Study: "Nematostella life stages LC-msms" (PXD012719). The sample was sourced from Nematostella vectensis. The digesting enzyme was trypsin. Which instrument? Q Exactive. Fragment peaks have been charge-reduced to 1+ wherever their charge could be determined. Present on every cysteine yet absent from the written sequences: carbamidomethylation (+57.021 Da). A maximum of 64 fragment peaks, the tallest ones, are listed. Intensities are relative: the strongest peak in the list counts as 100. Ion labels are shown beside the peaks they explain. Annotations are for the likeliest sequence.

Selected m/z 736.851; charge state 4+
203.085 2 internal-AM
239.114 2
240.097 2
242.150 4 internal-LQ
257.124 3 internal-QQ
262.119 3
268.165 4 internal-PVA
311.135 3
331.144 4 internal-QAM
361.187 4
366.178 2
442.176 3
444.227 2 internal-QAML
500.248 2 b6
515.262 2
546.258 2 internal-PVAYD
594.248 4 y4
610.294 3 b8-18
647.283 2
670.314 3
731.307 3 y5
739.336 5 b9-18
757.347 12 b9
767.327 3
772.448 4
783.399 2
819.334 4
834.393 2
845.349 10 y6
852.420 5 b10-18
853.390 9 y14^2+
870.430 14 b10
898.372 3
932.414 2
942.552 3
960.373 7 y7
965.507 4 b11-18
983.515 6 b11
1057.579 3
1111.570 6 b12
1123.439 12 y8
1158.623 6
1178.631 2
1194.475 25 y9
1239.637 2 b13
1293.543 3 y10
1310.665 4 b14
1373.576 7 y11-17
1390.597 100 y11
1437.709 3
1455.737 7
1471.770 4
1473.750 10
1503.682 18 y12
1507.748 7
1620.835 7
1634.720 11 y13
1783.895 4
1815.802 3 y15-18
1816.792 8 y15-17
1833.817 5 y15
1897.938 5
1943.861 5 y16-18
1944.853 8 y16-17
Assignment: TVGGGQGAEILQQAMLPVAYDNHCMQR 0.99
PTMs: only the fixed ones
Cleavages seen: 16 of 26
Order not fixed by the main ion series: T1-Q6, G7-E9, C24-R27